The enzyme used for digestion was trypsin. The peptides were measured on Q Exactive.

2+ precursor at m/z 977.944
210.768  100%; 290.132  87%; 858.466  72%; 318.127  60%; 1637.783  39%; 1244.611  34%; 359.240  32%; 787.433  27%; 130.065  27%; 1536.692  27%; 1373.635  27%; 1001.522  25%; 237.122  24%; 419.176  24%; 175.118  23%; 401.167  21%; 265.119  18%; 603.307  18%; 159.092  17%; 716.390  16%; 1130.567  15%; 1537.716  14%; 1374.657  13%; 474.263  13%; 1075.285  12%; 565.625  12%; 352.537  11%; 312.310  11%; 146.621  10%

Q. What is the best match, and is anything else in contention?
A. MWTYENEE[Methyl]AAIEDALR, 0.90

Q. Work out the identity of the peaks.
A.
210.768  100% unassigned; 290.132  87% a2; 858.466  72% y8; 318.127  60% b2; 1637.783  39% y14; 1244.611  34% y11; 359.240  32% y3; 787.433  27% y7; 130.065  27% unassigned; 1536.692  27% y13; 1373.635  27% y12; 1001.522  25% y9; 237.122  24% int TY-CO; 419.176  24% b3; 175.118  23% y1; 401.167  21% b3-H2O; 265.119  18% int TY; 603.307  18% y5; 159.092  17% immonium W; 716.390  16% y6; 1130.567  15% y10; 1537.716  14% unassigned; 1374.657  13% unassigned; 474.263  13% y4; 1075.285  12% unassigned; 565.625  12% unassigned; 352.537  11% unassigned; 312.310  11% unassigned; 146.621  10% unassigned

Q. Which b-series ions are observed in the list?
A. b2 and b3.

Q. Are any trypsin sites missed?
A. None were missed.